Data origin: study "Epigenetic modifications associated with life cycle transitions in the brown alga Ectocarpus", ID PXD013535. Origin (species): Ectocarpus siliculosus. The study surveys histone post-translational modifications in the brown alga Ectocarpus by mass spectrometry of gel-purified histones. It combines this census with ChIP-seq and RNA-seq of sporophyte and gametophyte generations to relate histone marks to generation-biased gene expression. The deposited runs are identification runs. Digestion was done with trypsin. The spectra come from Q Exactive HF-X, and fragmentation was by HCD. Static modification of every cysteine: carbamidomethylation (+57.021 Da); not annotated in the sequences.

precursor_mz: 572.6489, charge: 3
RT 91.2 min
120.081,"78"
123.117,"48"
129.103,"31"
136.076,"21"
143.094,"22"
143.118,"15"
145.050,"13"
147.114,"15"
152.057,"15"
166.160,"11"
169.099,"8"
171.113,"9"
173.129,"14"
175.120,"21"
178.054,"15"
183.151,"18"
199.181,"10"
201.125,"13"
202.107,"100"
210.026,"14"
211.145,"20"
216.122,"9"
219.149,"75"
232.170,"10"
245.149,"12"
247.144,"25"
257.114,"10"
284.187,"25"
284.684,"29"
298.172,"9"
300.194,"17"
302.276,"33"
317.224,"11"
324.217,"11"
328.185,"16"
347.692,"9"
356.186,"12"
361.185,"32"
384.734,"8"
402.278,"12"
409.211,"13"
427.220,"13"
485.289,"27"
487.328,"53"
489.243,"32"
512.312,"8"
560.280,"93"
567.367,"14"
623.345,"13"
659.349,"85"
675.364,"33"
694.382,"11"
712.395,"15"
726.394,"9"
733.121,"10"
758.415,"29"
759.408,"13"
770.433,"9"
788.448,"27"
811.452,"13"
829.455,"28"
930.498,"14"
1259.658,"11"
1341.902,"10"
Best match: VFPLSELTAVVAQGER
Chance of being right: 0.99
Modifications: none; Mass error: -0.3 ppm; Share of listed intensity explained: 38%; Species: Ectocarpus siliculosus; Measured neutral mass: 1714.925 Da
Fragment assignments:
175.120 y1+
361.185 y3+
489.243 y4+
560.280 y5+
659.349 y6+
758.415 y7+
829.455 y8+
930.498 y9+
1259.658 y12+
247.144 b2+
811.452 y8-H2O+
726.394 y14-H2O++
219.149 a2+
427.220 internal-PLSE
120.081 F immonium